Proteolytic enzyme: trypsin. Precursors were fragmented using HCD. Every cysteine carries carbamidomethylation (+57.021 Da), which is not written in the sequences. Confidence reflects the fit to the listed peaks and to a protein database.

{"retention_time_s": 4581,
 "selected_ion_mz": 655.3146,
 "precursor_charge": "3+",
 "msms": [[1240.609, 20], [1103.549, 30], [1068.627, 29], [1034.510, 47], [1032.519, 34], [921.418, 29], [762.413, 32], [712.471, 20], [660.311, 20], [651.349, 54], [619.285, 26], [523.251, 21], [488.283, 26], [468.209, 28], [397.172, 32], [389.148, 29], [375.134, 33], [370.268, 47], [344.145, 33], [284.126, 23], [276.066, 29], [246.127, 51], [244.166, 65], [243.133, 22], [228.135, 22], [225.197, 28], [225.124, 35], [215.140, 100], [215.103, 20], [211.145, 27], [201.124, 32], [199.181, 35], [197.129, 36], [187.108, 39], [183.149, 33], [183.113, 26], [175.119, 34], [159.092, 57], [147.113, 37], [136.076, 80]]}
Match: VDCLLDDVLNFHDFNK
How sure: fairly high, 90%
Other candidates: none close
Mods: only the fixed ones | Calculated monoisotopic mass: 1962.9146 Da | Error: +3.8 ppm | Bond coverage: 7 of 15 | Order taken from the database: V1-D2, L4-V8, N10-F11, D13-N15
Ion assignments: 1034.510 -> y8; 187.108 -> a2; 147.113 -> y1; 375.134 -> b3; 921.418 -> y7; 523.251 -> y4; 215.103 -> b2; 660.311 -> y5